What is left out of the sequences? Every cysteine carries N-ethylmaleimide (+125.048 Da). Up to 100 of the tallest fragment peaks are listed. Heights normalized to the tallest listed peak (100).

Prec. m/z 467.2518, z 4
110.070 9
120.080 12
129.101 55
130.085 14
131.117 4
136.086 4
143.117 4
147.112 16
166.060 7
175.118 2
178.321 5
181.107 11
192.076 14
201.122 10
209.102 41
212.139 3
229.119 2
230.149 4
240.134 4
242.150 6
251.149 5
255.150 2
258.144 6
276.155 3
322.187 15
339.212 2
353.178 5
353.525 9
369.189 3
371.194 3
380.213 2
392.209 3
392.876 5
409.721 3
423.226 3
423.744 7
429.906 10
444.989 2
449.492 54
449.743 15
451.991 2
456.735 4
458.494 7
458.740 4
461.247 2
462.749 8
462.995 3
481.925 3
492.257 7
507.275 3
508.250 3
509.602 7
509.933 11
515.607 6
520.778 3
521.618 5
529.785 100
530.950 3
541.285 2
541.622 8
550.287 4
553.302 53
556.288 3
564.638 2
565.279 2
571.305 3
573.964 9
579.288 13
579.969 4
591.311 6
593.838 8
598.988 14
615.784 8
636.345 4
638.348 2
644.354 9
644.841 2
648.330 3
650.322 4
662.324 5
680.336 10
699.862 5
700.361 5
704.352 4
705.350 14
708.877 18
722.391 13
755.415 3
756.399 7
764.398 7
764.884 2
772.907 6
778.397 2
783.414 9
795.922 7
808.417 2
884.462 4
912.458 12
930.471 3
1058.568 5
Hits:
* AHLQETKPDRVPAFEK (prob. 99%)
Elemental formula: C83H132N24O25
Theoretical neutral mass: 1864.9795 Da
Mass error: -0.8 ppm
Explained intensity: 72%
Backbone bonds with an ion: 13 of 15
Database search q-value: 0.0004
Neutral mass: 1864.978 Da
Residues whose order the peaks leave open: P8-D9, P12-A13
Peak annotations: imm. H (110.070), imm. F (120.080), y1-H2O (129.101), y1-NH3 (130.085), y1 (147.112), a2 (181.107), b2 (209.102), int. TK-H2O (212.139), int. TK (230.149), int. LQ (242.150), int. HL (251.149), y2-H2O (258.144), y2 (276.155), b3 (322.187), y9+++ (353.525), int. PDR (369.189), int. LQE (371.194), b10+++ (392.876), y3 (423.226), y7++ (423.744), y11+++ (429.906), y15++++ (449.492), y15++++ iso1 (449.743), p-H2O++++ (462.749), p-NH3++++ (462.995), b13+++ (481.925), int. HLQE (508.250), y13+++ (515.607), y9-H2O++ (520.778), y9++ (529.785), b14+++ (530.950), y14+++ (553.302), b15+++ (573.964), b5 (579.288), y5 (591.311), y10++ (593.838), y15+++ (598.988), int. PDRVPA (636.345), b11++ (638.348), y11++ (644.354), b6-H2O (662.324), b6 (680.336), y12-NH3++ (700.361), y12++ (708.877), b13++ (722.391), y13-NH3++ (764.398), y13++ (772.907), b14++ (795.922), y9 (1058.568)

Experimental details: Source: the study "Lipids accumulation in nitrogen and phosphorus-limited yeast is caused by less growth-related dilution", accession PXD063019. Organisms in this study: Yarrowia lipolytica and Rhodotorula toruloides. Sample details: strain: IFO0880; material: cells; method: label-free data-dependent acquisition, Orbitrap Fusion Lumos. Digestion enzyme: trypsin. Frag. method: HCD.